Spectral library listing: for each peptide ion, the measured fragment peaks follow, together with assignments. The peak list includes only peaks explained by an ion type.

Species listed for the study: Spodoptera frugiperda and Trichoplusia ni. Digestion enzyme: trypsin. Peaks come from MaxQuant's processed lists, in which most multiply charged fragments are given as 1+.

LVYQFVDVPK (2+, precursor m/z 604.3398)
120.081 11 Imm-F
129.102 7 y1-H2O
130.086 3 y1-NH3
136.076 53 Imm-Y
147.113 10 y1
185.165 100 a2
213.160 40 b2
219.150 2 int. FV-CO
226.156 8 y2-H2O
244.166 63 y2
247.143 3 int. FV
292.129 38 int. YQ
343.236 14 y3
362.172 12 int. FVD
375.205 3 int. QFV
376.220 2 b3
407.726 6 y7-H2O++
439.198 11 int. YQF
458.262 14 y4
461.243 4 int. FVDV
489.750 2 y8-NH3++
498.269 2 y8++
557.330 14 y5
704.400 65 y6
815.431 25 y7-NH3
832.459 26 y7
995.521 99 y8
1094.585 7 y9
Chance of being right: 0.99